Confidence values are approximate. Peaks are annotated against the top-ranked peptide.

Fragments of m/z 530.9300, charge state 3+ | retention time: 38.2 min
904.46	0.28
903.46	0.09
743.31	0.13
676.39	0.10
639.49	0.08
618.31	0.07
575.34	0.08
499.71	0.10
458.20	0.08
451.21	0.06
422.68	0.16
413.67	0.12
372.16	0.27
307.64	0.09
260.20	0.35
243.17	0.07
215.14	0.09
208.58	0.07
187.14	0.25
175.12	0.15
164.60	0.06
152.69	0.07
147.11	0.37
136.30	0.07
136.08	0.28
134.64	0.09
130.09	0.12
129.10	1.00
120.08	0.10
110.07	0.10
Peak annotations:
147.11 → y1
260.20 → y2
575.34 → y5
676.39 → y6
451.21 → b3
307.64 → b4²⁺
743.31 → b5
372.16 → b5²⁺
422.68 → b6²⁺
458.20 → b7²⁺
129.10 → y1-H2O
130.09 → y1-NH3
243.17 → y2-NH3
413.67 → b6-H2O²⁺
499.71 → b8-H2O²⁺
187.14 → internal TL-CO
215.14 → internal TL
110.07 → imm H
136.08 → imm Y
Matches:
* [+42.0106]-HRDYETATLSDIK | 85%
Modifications: acetylation on the N-terminus
Precursor neutral mass: 1589.768 Da
Residues whose order the peaks leave open: H1-D3, L9-D11

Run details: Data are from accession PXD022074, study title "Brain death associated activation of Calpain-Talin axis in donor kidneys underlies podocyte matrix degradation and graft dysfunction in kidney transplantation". The sample analysed here came from Homo sapiens. The sample: run type: fraction series; material: kidney cortex biopsy, pooled; fraction: gel slice 07. Cleaved with trypsin. What were the spectra measured on? Q Exactive HF.